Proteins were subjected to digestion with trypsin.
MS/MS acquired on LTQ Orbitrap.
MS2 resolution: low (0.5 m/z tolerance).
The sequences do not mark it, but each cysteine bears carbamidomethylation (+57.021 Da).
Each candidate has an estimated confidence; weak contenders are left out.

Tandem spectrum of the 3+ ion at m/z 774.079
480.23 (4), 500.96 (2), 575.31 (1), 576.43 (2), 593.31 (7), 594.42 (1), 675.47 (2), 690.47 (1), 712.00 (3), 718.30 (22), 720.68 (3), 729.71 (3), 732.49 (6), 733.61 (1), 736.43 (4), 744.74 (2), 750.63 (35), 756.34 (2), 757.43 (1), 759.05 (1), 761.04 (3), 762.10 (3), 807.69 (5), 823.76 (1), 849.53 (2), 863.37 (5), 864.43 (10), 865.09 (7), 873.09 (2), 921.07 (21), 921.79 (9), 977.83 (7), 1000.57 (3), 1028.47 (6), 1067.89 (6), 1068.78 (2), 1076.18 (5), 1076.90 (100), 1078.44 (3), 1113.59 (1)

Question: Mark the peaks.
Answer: y20²⁺ 1076.90 | y21³⁺ 750.63 | y20³⁺ 718.30 | y17²⁺ 921.07 | b6 593.31 | y7 732.49 | y8 863.37 | b5 480.23 | y13²⁺ 736.43 | y9 1000.57 | b17²⁺ 873.09 | b6 13C 594.42 | y7 13C 733.61

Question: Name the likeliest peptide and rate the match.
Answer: APPTLLNAATWAIHMGVSSNLR, 99%

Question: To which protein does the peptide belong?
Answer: p0432B10.9 protein (P0432B10.9, Q7F2H9), residues 292 to 313; it is shared, with other genes numbering 2.

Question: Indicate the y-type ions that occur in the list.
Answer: y7, y8, y9, y13, y17, y20 and y21.